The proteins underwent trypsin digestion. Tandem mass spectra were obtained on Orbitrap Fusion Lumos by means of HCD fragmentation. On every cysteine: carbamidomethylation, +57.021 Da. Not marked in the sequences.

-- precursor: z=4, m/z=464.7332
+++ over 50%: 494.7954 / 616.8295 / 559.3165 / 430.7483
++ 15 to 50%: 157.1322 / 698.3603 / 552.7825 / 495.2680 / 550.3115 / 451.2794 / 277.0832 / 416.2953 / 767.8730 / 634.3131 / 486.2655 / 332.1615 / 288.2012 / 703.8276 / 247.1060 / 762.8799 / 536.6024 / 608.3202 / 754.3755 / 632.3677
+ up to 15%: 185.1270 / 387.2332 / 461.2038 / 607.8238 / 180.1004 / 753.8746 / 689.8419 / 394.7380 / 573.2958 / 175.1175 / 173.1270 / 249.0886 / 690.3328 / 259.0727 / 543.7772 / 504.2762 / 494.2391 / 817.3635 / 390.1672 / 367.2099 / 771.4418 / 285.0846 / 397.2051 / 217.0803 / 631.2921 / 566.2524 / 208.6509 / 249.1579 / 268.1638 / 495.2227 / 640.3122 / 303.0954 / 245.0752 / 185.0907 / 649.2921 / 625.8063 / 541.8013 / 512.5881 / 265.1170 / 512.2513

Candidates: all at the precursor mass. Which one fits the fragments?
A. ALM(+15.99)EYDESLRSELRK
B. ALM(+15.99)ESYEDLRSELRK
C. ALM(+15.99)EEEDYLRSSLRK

Pick A, ALM(+15.99)EYDESLRSELRK.

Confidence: 99%
Peak labels:
157.1322	a2
185.1270	b2
208.6509	y3(2+)
217.0803	int(ES)
245.0752	int(DE)
249.0886	int(M(+15.99)E-CO)
259.0727	int(M(+15.99)E-H2O)
268.1638	b3-CH4SO
277.0832	int(M(+15.99)E)
332.1615	b3
390.1672	int(LM(+15.99)E)
394.7380	y6(2+)
397.2051	b4-CH4SO
416.2953	y3
451.2794	y7(2+)
461.2038	b4
486.2655	int(ESLR)
494.7954	y8(2+)
550.3115	y9-H2O(2+)
559.3165	y9(2+)
607.8238	y10-H2O(2+)
608.3202	y10-NH3(2+)
616.8295	y10(2+)
632.3677	y5
689.8419	y11-NH3(2+)
698.3603	y11(2+)
753.8746	y12-H2O(2+)
754.3755	y12-H2O(2+) 13C
762.8799	y12(2+)
771.4418	y6-NH3